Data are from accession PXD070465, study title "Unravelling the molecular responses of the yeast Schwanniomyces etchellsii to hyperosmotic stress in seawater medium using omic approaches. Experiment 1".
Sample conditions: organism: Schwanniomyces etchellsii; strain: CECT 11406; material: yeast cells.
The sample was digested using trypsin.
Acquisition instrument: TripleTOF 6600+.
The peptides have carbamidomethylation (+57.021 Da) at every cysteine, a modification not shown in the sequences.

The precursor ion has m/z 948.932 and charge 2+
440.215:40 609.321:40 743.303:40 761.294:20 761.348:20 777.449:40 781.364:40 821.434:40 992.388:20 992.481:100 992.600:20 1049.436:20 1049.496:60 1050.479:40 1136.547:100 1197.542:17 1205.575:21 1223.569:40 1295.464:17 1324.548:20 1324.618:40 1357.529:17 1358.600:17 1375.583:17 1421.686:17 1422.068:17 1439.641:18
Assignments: y9 = 992.48; y10 = 1049.50; y11 = 1136.55; y12 = 1223.57; y13 = 1324.62; y14 = 1439.64; b14 = 1375.58; y12-H2O = 1205.58; b4-H2O = 440.22
Leading candidate: INTEDTSSGPNDGSLAYR - 90%
PTMs: none
Molecular formula: C77H121N23O33
Theoretical neutral mass: 1895.8497 Da
Backbone bonds with an ion: 7 of 17
Precursor neutral mass: 1895.849 Da
Residues the ladder does not order: I1-E4, P10-S14, L15-R18